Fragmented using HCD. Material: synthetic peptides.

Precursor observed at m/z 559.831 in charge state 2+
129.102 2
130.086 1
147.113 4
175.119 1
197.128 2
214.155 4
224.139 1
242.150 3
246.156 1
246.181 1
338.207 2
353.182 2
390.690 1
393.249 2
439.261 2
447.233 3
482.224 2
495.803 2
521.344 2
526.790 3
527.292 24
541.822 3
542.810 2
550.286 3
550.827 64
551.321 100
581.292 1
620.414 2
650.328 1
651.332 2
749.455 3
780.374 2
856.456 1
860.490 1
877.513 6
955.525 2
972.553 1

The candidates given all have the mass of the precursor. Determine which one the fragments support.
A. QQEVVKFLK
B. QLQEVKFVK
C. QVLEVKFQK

Candidate B: QLQEVKFVK. Matched b and y ions by option: 3 for A, 11 for B and 3 for C.

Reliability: secure, 99%
Ion assignments:
- y1, 147.113
- y2, 246.181
- y3, 393.249
- y4, 521.344
- y5, 620.414
- y6, 749.455
- y7, 877.513
- y7++, 439.261
- y8++, 495.803
- b2, 242.150
- b8, 972.553
- y1-H2O, 129.102
- y1-NH3, 130.086
- y7-NH3, 860.490
- b2-H2O, 224.139
- b3-NH3, 353.182
- b4-NH3, 482.224
- b5-NH3, 581.292
- b7-NH3, 856.456
- b8-NH3, 955.525
- a2, 214.155
- prec-H2O++, 550.827
- prec-NH3++, 551.321